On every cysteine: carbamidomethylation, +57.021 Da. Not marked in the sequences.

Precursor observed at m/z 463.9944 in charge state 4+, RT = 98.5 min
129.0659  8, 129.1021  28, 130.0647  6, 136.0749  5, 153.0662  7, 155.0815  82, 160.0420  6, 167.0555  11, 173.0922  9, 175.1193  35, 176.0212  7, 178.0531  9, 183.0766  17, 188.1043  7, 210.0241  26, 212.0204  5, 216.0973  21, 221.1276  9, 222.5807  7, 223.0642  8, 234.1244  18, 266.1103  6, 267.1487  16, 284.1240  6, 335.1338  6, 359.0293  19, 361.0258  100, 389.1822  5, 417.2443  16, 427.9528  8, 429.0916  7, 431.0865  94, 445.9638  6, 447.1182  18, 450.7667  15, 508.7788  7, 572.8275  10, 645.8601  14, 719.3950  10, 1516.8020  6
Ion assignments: 173.0922 -> a2, 175.1193 -> y1, 183.0766 -> b2-18, 284.1240 -> b3-18, 417.2443 -> y3, 450.7667 -> y7^2, 645.8601 -> y10^2, 719.3950 -> y11^2
Possible peptides:
- EATNFFKDDRVILER (prob. 0.90)
Molecular formula: C82H129N23O26
Protein: Methylcrotonoyl-coa carboxylase biotinylated subunitprotein-like protein (LtaPh_3136200, A0A640KPA4)
Protein positions: 243-257
Species: Leishmania tarentolae
Observed mass: 1851.948 Da
Order taken from the database: E1-N4, F6-D8, D9-I12, L13-E14

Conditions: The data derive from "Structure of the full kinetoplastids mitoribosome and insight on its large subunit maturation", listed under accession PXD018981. The study covers Leishmania tarentolae and Trypanosoma cruzi cruzi. enzyme=trypsin. Instrument used: Q Exactive. Fragmentation used: HCD.